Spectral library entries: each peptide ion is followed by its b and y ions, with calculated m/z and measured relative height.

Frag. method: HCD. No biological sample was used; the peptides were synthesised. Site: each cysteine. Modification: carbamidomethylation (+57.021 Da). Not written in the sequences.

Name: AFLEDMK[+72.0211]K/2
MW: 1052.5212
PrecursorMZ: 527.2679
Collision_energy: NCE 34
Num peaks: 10
147.113 26 y1
219.113 61 b2
332.197 6 b3
347.229 44 y2
418.215 7 y6 2+
478.269 32 y3
593.296 56 y4
722.339 83 y5
835.423 100 y6
982.491 6 y7

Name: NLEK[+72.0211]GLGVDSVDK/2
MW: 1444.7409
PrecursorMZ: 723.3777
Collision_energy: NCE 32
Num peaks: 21
147.113 27 y1
228.134 86 b2
262.140 28 y2
357.177 47 b3
361.208 12 y3
416.724 2 y8 2+
448.240 39 y4
545.293 5 y10 2+
557.293 9 b4
563.267 33 y5
609.814 1 y11 2+
614.314 9 b5
662.336 12 y6
719.357 88 y7
727.398 2 b6
832.441 19 y8
883.488 2 b8
889.463 100 y9
998.515 1 b9
1089.579 59 y10
1218.621 35 y11

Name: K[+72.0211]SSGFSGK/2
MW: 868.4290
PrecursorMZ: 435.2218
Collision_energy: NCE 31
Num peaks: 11
147.113 70 y1
204.134 28 y2
288.155 24 b2
291.166 29 y3
375.187 12 b3
432.209 2 b4
438.235 18 y4
495.256 16 y5
582.288 86 y6
666.309 1 b6
669.320 100 y7

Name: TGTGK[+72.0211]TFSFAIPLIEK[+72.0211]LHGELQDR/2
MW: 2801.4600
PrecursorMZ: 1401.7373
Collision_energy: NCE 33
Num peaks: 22
159.076 2 b2
175.119 13 y1
260.124 2 b3
290.146 2 y2
418.204 3 y3
517.262 8 b5
531.289 9 y4
618.309 5 b6
660.331 4 y5
717.353 20 y6
765.378 2 b7
810.441 3 y13 2+
854.411 26 y7
967.496 13 y8
1070.515 7 b10
1167.612 14 y9
1296.654 17 y10
1409.738 9 y11
1619.875 100 y13
1732.959 17 y14
1803.996 12 y15
1951.065 6 y16

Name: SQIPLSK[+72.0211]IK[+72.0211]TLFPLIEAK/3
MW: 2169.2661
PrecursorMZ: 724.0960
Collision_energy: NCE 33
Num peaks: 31
147.113 4 y1
216.098 100 b2
218.150 11 y2
329.182 26 b3
335.710 6 y6 2+
347.193 11 y3
409.245 1 y7 2+
426.235 3 b4
460.277 10 y4
539.319 3 b5
570.337 1 b9 2+
573.361 3 y5
616.368 1 y10 2+
626.351 3 b6
670.413 53 y6
677.403 1 b11 2+
799.464 2 b13 2+
816.485 1 y13 2+
817.482 34 y7
826.467 9 b7
912.548 10 b15 2+
921.553 5 y15 2+
930.566 14 y8
939.551 8 b8
1031.614 27 y9
1139.667 1 b9
1231.730 15 y10
1240.715 2 b10
1344.814 6 y11
1544.930 1 y12
1631.962 3 y13

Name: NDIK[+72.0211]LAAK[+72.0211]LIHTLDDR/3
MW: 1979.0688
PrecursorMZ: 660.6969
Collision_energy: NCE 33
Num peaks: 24
175.119 42 y1
230.077 100 b2
290.146 93 y2
343.161 50 b3
378.685 15 y6 2+
405.173 11 y3
435.227 3 y7 2+
491.769 4 y8 2+
518.257 10 y4
543.277 20 b4
591.828 22 y9 2+
619.305 46 y5
627.346 38 y10 2+
662.865 71 y11 2+
719.407 83 y12 2+
756.363 100 y6
819.465 46 y13 2+
869.448 70 y7
876.007 9 y14 2+
982.532 65 y8
1182.648 28 y9
1253.685 33 y10
1324.722 40 y11
1437.806 11 y12

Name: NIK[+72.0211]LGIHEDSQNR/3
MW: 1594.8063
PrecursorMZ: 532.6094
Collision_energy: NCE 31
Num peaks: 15
175.119 100 y1
228.134 51 b2
289.162 2 y2
356.224 1 b6 2+
428.250 11 b3
443.194 20 y7 2+
504.252 33 y4
528.247 29 y9 2+
546.788 1 b9 2+
584.789 39 y10 2+
619.279 13 y5
684.847 69 y11 2+
748.322 40 y6
885.381 25 y7
1055.486 8 y9

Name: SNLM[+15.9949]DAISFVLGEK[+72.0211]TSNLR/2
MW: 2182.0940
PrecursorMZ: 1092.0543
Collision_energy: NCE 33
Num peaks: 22
175.119 57 y1
202.082 20 b2
288.203 13 y2
315.166 21 b3
402.246 3 y3
462.202 7 b4
489.278 11 y4
577.229 6 b5
590.326 16 y5
648.266 15 b6
761.350 6 b7
790.442 19 y6
848.382 3 b8
919.484 13 y7
976.506 71 y8
1089.590 65 y9
1188.658 40 y10
1335.727 33 y11
1422.759 100 y12
1535.843 27 y13
1606.880 16 y14
1721.907 11 y15

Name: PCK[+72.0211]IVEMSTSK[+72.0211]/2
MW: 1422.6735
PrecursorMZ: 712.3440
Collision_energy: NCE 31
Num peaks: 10
219.134 2 y1
258.091 4 b2
465.725 1 b7 2+
559.765 1 b9 2+
571.291 1 b4
583.802 4 y9 2+
754.329 54 y6
853.397 100 y7
966.481 86 y8
1166.597 61 y9

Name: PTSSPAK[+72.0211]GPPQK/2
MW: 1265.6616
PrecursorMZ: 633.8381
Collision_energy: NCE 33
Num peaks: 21
147.113 9 y1
199.108 36 b2
275.171 4 y2
286.140 6 b3
372.224 11 y3
373.172 12 b4
447.756 20 y8 2+
448.230 2 b9 2+
469.277 47 y4
470.225 2 b5
491.272 6 y9 2+
526.298 53 y5
541.262 2 b6
726.414 20 y6
741.378 3 b7
797.452 13 y7
798.399 4 b8
894.504 100 y8
981.536 32 y9
1068.568 82 y10
1169.616 40 y11

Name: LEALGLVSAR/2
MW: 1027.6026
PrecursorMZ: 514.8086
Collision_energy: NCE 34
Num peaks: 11
175.119 36 y1
243.134 74 b2
246.156 5 y2
314.171 42 b3
333.188 10 y3
432.257 21 y4
545.341 12 y5
602.362 97 y6
715.446 40 y7
786.483 100 y8
915.526 20 y9